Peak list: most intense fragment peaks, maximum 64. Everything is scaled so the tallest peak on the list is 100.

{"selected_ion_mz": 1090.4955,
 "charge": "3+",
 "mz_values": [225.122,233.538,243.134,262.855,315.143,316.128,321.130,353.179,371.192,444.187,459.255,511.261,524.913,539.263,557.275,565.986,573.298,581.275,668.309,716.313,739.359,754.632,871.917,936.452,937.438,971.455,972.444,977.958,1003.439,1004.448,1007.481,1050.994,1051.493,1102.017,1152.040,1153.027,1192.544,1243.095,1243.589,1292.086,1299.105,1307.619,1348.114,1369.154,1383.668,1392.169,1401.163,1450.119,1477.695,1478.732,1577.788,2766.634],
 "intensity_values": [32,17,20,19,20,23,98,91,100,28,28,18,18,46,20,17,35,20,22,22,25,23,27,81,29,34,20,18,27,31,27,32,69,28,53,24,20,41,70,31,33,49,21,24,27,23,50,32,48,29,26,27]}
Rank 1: unidentified
Measured neutral mass: 3268.465 Da

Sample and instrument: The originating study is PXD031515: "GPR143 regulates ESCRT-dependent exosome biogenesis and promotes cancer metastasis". The specimen is from Homo sapiens. The instrument was Q Exactive.